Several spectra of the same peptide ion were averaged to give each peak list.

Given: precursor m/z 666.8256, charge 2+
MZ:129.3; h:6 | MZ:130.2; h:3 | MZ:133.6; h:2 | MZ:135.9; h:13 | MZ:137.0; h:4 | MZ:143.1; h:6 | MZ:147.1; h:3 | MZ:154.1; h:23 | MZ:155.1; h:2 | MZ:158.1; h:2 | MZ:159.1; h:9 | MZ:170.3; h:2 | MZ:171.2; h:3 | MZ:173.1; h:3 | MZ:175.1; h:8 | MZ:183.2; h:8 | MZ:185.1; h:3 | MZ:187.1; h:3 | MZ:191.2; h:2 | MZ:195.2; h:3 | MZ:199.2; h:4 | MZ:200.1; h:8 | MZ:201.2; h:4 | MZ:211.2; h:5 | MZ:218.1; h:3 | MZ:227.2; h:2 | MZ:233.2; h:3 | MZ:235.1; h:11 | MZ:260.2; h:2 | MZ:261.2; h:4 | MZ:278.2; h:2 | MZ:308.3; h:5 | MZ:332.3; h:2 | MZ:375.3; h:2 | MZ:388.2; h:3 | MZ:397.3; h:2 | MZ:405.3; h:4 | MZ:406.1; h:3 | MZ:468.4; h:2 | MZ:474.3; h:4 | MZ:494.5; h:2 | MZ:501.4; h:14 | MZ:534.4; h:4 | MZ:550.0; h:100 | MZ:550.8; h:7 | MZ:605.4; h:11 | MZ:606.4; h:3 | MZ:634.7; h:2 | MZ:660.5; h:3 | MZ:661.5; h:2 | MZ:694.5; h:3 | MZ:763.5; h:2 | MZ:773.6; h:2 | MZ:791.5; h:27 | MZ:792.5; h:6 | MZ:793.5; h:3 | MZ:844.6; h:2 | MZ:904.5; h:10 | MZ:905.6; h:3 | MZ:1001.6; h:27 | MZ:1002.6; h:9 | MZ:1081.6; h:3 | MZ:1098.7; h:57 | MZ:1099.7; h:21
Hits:
  SM[+15.9949]PPIWAEVMR - near certain
Modifications: oxidation on M2 | Monoisotopic mass: 1331.6366 Da | Protein's organism: Zea mays
Marked peaks:
158.1  y1-NH3
159.1  immonium W
175.1  y1
235.1  b2
332.3  b3
405.3  y3
501.4  y8 2+
534.4  y4
550.0  y9 2+
605.4  y5
606.4  y5 isotope
791.5  y6
792.5  y6 isotope
904.5  y7
905.6  y7 isotope
1001.6  y8
1002.6  y8 isotope
1081.6  y9-NH3
1098.7  y9
1099.7  y9 isotope

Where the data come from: This one is from Zea mays. Fragmentation type: HCD. Fragment masses are of low resolution, good to about 0.5 m/z.